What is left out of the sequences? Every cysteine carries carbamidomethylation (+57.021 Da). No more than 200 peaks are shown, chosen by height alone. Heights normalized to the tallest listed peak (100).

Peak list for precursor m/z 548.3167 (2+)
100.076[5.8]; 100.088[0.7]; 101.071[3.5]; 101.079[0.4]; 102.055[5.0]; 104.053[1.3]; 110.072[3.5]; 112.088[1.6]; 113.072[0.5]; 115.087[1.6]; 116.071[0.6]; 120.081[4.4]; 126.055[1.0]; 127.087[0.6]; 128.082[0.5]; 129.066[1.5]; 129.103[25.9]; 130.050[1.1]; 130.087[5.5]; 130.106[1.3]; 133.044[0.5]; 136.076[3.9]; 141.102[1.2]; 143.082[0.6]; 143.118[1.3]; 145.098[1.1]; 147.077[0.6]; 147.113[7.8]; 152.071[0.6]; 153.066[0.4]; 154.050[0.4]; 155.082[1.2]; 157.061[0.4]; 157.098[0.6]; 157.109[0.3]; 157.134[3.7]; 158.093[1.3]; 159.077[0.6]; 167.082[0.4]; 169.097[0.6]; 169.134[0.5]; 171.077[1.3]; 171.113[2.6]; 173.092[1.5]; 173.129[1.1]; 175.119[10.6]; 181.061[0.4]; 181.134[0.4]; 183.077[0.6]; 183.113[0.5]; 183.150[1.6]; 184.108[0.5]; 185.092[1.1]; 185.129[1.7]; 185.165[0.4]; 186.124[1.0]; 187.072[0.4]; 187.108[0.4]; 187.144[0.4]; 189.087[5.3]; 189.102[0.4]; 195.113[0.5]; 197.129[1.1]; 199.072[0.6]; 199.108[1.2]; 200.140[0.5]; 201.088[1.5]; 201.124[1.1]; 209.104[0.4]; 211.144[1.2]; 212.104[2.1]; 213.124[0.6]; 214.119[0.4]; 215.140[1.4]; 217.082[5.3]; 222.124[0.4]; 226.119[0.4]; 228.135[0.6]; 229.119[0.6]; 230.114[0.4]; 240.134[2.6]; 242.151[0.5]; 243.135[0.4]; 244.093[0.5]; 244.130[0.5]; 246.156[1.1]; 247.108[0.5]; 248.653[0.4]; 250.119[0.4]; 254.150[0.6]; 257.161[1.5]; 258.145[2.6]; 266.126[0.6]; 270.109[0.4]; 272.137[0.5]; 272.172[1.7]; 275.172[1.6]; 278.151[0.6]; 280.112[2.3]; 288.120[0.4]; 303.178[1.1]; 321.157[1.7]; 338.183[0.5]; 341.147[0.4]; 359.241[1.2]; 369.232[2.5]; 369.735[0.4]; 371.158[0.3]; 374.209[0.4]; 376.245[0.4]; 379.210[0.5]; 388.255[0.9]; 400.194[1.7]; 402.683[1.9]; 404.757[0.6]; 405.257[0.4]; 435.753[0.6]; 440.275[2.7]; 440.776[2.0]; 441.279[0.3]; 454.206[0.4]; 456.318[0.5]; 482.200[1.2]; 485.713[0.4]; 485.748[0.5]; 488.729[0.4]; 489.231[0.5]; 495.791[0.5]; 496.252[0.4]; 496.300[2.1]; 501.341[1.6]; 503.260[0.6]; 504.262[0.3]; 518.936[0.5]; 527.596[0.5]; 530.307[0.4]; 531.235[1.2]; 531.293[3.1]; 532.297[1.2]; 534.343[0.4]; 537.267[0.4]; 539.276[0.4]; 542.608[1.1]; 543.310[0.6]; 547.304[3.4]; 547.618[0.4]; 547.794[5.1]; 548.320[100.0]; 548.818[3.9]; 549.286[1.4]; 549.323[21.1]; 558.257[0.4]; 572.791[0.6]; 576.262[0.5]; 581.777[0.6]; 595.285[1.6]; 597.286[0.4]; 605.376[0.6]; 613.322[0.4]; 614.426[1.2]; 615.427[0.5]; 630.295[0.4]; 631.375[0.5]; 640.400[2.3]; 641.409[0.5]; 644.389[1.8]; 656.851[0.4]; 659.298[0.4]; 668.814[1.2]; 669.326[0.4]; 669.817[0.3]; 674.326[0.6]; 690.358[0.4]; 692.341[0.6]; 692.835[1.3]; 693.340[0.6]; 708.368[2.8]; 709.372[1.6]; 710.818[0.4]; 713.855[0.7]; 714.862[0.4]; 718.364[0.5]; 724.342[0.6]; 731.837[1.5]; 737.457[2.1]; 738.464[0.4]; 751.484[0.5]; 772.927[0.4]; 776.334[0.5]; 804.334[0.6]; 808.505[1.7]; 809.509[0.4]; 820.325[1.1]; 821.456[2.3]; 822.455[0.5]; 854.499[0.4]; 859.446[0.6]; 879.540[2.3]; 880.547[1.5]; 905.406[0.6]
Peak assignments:
| m/z | ion |
|---|---|
| 101.071 | immonium Q |
| 102.055 | immonium E |
| 110.072 | immonium H |
| 129.103 | y(1)-H2O+ |
| 130.087 | y(1)-NH3+ |
| 130.106 | y(1)-H2O+ isotope |
| 147.113 | y(1)+ |
| 189.087 | a(2)+ |
| 199.072 | b(2)-H2O+ |
| 217.082 | b(2)+ |
| 257.161 | y(2)-H2O+ |
| 258.145 | y(2)-NH3+ |
| 266.126 | int(AGH) |
| 270.109 | b(3)-H2O+ |
| 275.172 | y(2)+ |
| 288.120 | b(3)+ |
| 376.245 | y(6)++ |
| 379.210 | int(AGHL) |
| 388.255 | y(3)+ |
| 404.757 | y(7)++ |
| 405.257 | y(7)++ isotope |
| 440.275 | y(8)++ |
| 440.776 | y(8)++ isotope |
| 441.279 | y(8)++ 2nd isotope |
| 454.206 | a(5)+ |
| 482.200 | b(5)+ |
| 495.791 | y(9)-H2O++ |
| 501.341 | y(4)+ |
| 595.285 | b(6)+ |
| 614.426 | y(5)+ |
| 615.427 | y(5)+ isotope |
| 690.358 | b(7)-H2O+ |
| 708.368 | b(7)+ |
| 709.372 | b(7)+ isotope |
| 751.484 | y(6)+ |
| 808.505 | y(7)+ |
| 809.509 | y(7)+ isotope |
| 821.456 | b(8)+ |
| 822.455 | b(8)+ isotope |
| 879.540 | y(8)+ |
| 880.547 | y(8)+ isotope |
Candidates:
1) SEAGHLLLQK | 90%
PTMs: none; Mass error: +9.5 ppm; Bond coverage: 8 of 9; From protein: Histone-lysine N-methyltransferase 2D (KMT2D, O14686); Location: 4456-4465; Taxon: Homo sapiens

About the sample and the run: The sample material stems from Homo sapiens. Sample conditions: strain: K562; material: cytoplasmic fraction; extract: total protein; method: nanoLC-MS/MS Q Exactive Plus, data-dependent. The enzyme used for digestion was trypsin. MS2 fragmentation method: HCD.